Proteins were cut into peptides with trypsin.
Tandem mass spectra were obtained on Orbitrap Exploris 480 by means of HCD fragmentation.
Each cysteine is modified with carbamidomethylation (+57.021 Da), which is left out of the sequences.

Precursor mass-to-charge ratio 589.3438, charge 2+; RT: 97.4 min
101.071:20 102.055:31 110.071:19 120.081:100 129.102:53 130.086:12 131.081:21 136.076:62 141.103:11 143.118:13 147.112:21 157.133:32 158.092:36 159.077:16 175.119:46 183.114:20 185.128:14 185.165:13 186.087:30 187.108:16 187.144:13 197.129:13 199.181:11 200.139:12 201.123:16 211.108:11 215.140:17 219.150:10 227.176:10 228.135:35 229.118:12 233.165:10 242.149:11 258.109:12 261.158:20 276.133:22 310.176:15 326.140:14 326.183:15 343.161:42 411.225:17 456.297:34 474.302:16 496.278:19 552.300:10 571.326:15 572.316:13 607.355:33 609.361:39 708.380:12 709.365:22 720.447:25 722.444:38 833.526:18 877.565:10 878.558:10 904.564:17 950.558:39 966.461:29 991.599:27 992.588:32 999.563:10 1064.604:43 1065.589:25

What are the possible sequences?
INDLILSVYK, probability 99%

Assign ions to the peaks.
ion	m/z
y1	147.112
y2	310.176
y4	496.278
y5	609.361
y6	722.444
y8	950.558
y9	1064.604
b2	228.135
b3	343.161
y1-H2O	129.102
y1-NH3	130.086
b2-NH3	211.108
b5-NH3	552.300
a2	200.139
Y immonium	136.076

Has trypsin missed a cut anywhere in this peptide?
Zero.

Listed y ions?
y1, y2, y4, y5, y6, y8 and y9.